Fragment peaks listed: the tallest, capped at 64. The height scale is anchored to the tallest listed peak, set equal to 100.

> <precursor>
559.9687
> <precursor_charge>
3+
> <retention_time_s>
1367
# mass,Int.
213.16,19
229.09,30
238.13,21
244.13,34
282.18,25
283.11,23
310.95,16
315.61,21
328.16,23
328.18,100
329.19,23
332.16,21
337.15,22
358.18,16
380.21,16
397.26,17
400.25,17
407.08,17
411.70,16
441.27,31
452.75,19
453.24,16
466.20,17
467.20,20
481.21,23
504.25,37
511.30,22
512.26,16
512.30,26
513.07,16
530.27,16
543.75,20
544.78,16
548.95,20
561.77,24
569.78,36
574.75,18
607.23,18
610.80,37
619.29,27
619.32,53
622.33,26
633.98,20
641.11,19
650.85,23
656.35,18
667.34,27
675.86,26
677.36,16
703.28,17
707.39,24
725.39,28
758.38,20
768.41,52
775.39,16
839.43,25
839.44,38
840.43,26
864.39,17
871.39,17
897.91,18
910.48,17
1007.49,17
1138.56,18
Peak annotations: y(4) at 511.30; y(6) +EQ at 768.41; y(7) +A at 839.44; y(8) +A at 910.48; y(10) +NN at 1138.56; y(10)^2 at 569.78; y(11)^2 +V at 619.32; y(12)^2 +L at 675.86; y(13)^2 +V at 725.39; b(3) +IDV at 328.18; b(4) +L at 441.27; y(2)-NH3 at 244.13; y(5)-NH3 at 622.33; y(9)-NH3 at 1007.49; y(9)-NH3^2 at 504.25; y(11)-NH3^2 at 610.80; y(12)-NH3^2 at 667.34; int VNN at 328.16; int AEQH at 466.20
Best hit: IDVLVNNAAEQHLKN [confident]
Modifications: none
Molecular formula: C72H120N22O24
Calculated monoisotopic mass: 1676.8846 Da
Error: -0.2 ppm
Matched intensity: 42%
Bond coverage: 8 of 14
Protein match: NADPH-dependent aldehyde reductase 1, chloroplastic-like (LOC101505375, A0A1S2YP40)
Precursor neutral mass: 1676.884 Da
Specificity: one end was not made by the enzyme

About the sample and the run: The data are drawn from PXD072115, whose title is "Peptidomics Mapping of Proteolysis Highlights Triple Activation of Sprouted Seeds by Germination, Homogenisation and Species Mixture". Instrument | timsTOF Pro.